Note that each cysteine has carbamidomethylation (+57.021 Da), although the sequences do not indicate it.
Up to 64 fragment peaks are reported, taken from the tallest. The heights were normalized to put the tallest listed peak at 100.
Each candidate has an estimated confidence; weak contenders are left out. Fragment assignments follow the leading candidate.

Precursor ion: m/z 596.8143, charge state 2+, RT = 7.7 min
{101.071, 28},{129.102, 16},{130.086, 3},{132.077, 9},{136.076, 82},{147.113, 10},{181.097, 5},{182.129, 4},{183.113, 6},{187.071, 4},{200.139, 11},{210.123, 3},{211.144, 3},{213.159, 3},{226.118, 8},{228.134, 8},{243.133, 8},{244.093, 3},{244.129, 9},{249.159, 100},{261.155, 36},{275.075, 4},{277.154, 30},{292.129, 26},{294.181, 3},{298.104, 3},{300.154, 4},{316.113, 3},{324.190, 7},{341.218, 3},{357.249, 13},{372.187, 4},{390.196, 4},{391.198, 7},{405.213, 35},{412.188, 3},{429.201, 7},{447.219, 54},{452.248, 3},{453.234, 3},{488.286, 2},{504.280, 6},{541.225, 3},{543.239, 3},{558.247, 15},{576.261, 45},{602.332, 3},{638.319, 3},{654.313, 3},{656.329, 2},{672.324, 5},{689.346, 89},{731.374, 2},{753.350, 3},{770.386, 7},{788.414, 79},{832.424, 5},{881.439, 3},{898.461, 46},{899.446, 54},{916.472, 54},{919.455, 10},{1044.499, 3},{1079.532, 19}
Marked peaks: 101.071 imm Q, 129.102 y(1)-H2O, 130.086 y(1)-NH3, 136.076 imm Y, 147.113 y(1), 187.071 EG internal, 200.139 QV-CO internal, 213.159 VL internal, 228.134 QV internal, 243.133 LE internal, 244.093 EN internal, 244.129 y(2)-NH3, 249.159 a(2), 261.155 y(2), 277.154 b(2), 292.129 YQ internal, 298.104 EGE-H2O internal, 300.154 LEG internal, 316.113 EGE internal, 341.218 QVL internal, 372.187 y(3)-H2O, 390.196 y(3), 391.198 YQV internal, 405.213 b(3), 429.201 LEGE internal, 447.219 y(4), 504.280 b(4), 558.247 y(5)-H2O, 576.261 y(5), 672.324 y(6)-NH3, 689.346 y(6), 788.414 y(7), 898.461 y(8)-H2O, 899.446 y(8)-NH3, 916.472 y(8), 1079.532 y(9)
First choice: LYQVLEGENK
Estimated probability: 0.99
Modified residues: none; Formula: C53H85N13O18; Monoisotopic mass: 1191.6136 Da; Matched intensity: 88%; Bonds covered: 9 of 9

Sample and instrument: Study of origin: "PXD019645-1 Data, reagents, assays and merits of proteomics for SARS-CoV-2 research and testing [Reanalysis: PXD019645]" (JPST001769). The protease used was trypsin. What were the spectra measured on? Orbitrap Fusion Lumos.